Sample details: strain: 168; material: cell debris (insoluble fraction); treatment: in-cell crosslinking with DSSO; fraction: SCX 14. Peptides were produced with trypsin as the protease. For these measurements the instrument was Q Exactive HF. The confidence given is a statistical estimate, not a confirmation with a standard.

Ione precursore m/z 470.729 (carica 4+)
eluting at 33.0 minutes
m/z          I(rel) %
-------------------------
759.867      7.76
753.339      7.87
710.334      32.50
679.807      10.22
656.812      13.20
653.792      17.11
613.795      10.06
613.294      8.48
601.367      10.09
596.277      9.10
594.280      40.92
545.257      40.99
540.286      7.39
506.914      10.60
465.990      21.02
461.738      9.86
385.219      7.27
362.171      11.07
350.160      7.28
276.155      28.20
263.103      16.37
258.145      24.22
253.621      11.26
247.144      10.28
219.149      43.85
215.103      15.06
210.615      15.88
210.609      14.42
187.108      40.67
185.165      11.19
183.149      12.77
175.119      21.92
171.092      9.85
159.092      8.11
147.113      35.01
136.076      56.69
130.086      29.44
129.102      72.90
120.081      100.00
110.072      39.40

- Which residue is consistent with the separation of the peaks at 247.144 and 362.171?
  The interval measures 115.027 and matches aspartate (D), residue mass 115.027.

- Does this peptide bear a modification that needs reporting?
  Negative.

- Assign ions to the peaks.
  F immonium 120.081, y1-18 129.102, y1-17 130.086, y1 147.113, DV-28 internal 187.108, DV internal 215.103, a2 219.149, b2 247.144, y2-18 258.145, FD internal 263.103, y2 276.155, b3 362.171, y12^3 506.914, y13^3 545.257, y14^3 594.280, y9^2 596.277, y10^2 653.792, y11^2 710.334, y12^2 759.867

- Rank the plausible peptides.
  VFDVLDEKEEREDEK, 0.99

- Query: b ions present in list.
  b2 and b3.

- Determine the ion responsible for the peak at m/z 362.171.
  m/z 362.171: b3, the first 3 residues (VFD), charge 1+.

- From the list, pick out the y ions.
  y1, y2, y9, y10, y11, y12, y13 and y14.

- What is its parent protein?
  Uncharacterized ABC transporter ATP-binding protein YfiC (yfiC, P54719), residues 340 to 354.